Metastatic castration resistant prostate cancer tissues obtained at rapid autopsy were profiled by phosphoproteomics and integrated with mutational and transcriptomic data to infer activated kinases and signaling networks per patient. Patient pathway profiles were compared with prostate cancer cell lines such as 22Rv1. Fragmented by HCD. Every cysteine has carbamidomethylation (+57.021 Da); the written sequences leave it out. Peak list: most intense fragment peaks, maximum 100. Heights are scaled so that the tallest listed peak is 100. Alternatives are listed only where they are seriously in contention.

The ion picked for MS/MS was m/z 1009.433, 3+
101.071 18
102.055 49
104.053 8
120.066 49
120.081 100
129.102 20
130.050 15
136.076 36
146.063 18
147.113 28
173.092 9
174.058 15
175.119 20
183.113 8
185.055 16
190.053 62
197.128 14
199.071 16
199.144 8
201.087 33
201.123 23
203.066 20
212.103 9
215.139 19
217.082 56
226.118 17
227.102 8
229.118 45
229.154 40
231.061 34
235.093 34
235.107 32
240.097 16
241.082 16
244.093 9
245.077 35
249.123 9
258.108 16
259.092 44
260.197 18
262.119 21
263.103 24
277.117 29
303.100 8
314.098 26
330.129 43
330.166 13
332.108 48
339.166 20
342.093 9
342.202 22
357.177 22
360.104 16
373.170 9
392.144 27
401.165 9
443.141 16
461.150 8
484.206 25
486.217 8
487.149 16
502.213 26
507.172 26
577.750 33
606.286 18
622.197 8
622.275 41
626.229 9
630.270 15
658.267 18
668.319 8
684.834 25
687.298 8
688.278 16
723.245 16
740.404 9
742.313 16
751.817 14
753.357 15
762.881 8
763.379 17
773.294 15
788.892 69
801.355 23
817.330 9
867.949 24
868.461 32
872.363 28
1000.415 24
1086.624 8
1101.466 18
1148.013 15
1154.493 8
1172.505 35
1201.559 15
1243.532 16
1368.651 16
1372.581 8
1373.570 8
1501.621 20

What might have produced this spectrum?
LDQEGDDVQTAAEEVLADGDTLDFEDDT (confidence 0.99)

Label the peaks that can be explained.
immonium Q 101.071
y1-H2O 102.055
y1 120.066
immonium F 120.081
a2 201.123
y2-H2O 217.082
b2 229.118
y2 235.093
int. ADG 244.093
int. DDV 330.129
int. DTL 330.166
y3-H2O 332.108
b3-H2O 339.166
int. EDD-H2O 342.093
int. EVL 342.202
b3 357.177
int. EDD 360.104
int. TAAE 373.170
int. DFE 392.144
int. AAEE 401.165
y4-H2O 461.150
b4 486.217
int. DFED 507.172
y5 626.229
a6 630.270
b6 658.267
y6-H2O 723.245
b7 773.294
b8 872.363
b9 1000.415
b10 1101.466
b11-H2O 1154.493
b11 1172.505
b12 1243.532
b13 1372.581
b14 1501.621